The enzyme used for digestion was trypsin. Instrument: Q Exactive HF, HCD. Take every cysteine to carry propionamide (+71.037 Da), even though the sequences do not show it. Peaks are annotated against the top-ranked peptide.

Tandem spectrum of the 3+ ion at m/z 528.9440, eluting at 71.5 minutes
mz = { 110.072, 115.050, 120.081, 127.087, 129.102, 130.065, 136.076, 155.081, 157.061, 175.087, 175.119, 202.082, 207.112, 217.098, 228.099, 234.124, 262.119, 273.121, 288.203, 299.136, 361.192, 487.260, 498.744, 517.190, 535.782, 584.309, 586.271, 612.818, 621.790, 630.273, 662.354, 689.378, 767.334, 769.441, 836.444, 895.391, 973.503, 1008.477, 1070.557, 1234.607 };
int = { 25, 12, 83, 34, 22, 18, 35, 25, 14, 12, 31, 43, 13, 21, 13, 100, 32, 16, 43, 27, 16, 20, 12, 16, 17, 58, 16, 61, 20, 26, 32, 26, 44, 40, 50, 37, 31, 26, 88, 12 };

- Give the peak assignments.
  234.124 a2; 1070.557 y8; 120.081 imm(F); 612.818 y10++; 584.309 y9++; 836.444 y6; 127.087 int. GP-CO; 662.354 y11++; 262.119 b2; 973.503 y7; 175.119 y1; 689.378 y5; 110.072 imm(H); 155.081 int. GP; 487.260 y7++; 535.782 y8++; 175.087 y2++

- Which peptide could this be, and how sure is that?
  NFVGPPHFQVICR (0.99)